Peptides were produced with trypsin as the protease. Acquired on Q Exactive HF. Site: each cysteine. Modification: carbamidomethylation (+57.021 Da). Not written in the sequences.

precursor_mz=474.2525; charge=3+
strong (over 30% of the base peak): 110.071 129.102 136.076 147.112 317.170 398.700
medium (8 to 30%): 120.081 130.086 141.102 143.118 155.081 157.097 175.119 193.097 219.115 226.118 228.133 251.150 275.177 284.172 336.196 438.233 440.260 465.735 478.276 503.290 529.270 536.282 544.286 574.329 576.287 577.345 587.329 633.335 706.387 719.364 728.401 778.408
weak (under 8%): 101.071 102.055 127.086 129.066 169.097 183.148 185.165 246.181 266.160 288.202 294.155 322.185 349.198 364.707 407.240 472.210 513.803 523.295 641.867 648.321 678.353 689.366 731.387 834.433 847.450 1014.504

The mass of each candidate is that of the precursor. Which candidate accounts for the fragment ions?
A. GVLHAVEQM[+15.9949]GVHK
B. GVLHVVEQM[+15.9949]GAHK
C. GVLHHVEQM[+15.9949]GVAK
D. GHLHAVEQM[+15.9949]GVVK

Answer: A

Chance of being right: 99%
Fragment matches:
y1	147.11
y2	284.17
y4	440.26
y5(2+)	294.16
y9	1014.50
y10(2+)	576.29
b2	157.10
b4	407.24
b5	478.28
b6	577.35
b7	706.39
y1-NH3	130.09
y2-H2O	266.16
y5-CH4SO	523.30
y10-CH4SO(2+)	544.29
a2	129.10
internal-LHA	322.19
immonium Q	101.07
immonium E	102.06
immonium H	110.07